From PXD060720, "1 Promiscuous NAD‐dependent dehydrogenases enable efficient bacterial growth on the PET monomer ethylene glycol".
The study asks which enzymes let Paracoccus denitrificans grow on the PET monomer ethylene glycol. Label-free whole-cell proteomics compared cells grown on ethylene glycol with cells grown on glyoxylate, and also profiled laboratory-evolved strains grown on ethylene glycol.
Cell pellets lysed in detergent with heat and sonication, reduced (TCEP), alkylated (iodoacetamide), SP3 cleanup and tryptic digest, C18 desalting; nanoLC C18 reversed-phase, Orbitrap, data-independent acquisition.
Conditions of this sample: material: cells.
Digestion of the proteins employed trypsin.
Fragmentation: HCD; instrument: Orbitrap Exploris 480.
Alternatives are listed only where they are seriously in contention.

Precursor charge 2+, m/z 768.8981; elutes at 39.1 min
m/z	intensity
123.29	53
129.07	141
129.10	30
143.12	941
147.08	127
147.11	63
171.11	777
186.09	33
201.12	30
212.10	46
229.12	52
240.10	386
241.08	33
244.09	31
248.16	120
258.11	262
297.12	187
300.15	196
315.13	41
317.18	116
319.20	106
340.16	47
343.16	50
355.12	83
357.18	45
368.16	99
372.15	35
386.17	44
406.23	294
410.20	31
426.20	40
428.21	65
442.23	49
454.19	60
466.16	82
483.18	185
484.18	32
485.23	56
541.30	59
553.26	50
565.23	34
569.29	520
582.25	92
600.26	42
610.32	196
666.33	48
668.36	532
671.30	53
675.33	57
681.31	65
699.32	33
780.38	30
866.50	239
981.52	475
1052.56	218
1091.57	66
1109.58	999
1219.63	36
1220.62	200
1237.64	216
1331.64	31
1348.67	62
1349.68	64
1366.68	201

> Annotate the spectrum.
- y1 +K, 147.11
- y2 +T, 248.16
- y3 +A, 319.20
- y4 +S, 406.23
- y5 +Y, 569.29
- y6 +V, 668.36
- y8 +VV, 866.50
- y9 +D, 981.52
- y10 +A, 1052.56
- y11 +G, 1109.58
- y12 +Q, 1237.64
- y13 +E, 1366.68
- b2 +AV, 171.11
- b3 +E, 300.15
- b4 +Q, 428.21
- b5 +G, 485.23
- b7 +AD, 671.30
- y1-H2O, 129.10
- y11-H2O, 1091.57
- y12-H2O, 1219.63
- y12-NH3, 1220.62
- y12-H2O^2, 610.32
- y13-H2O, 1348.67
- y13-NH3^2, 675.33
- b4-H2O, 410.20
- a2, 143.12
- internal GA, 129.07
- internal QG, 186.09
- internal VE-CO, 201.12
- internal VE, 229.12
- internal EQ-H2O, 240.10
- internal GAD, 244.09
- internal EQ, 258.11
- internal EQG-H2O, 297.12
- internal EQG, 315.13
- internal GADV, 343.16
- internal VEQ, 357.18
- internal QGAD, 372.15
- internal EQGA, 386.17
- y13-H2O+i, 1349.68

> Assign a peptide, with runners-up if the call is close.
AVEQGADVVVYSATK 0.99